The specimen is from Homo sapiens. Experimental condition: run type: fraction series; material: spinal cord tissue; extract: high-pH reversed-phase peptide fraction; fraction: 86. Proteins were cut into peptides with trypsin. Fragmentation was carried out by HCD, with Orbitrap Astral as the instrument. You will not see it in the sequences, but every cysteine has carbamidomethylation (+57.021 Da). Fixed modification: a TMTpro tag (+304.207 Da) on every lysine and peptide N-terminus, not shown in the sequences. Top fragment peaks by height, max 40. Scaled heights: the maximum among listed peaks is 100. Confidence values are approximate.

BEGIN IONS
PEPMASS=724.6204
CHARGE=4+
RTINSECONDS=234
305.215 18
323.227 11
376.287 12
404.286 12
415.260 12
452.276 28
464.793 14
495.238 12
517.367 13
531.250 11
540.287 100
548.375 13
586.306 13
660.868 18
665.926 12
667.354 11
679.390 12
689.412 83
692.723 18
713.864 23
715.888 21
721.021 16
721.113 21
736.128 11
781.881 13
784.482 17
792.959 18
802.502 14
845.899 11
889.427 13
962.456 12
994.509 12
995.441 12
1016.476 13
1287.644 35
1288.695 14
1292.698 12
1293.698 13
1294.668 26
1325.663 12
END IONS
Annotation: {"540.287": "y5", "845.899": "y15++", "889.427": "y16++ +S", "404.286": "b1 +V", "517.367": "b2 +L", "689.412": "b4 +DG", "802.502": "b5 +L", "1292.698": "b11", "784.482": "b5-H2O", "376.287": "a1", "305.215": "whole tag", "1293.698": "b11 iso1"}
Call: VLDGLTAGSSSASQQQQQQHPPGNR
Probability: 90%
Mods: only the fixed ones
Formula: C113[13C]7H196N38[15N]2O43
Theoretical neutral mass: 2894.4555 Da
Share of listed intensity explained: 42%
Bonds covered: 8 of 24
Protein match: Syntaxin-binding protein 5 (STXBP5, Q5T5C0)
Position in protein: 9-33
Residues the ladder does not order: D3-G4, T6-S9, A12-H20, P21-R25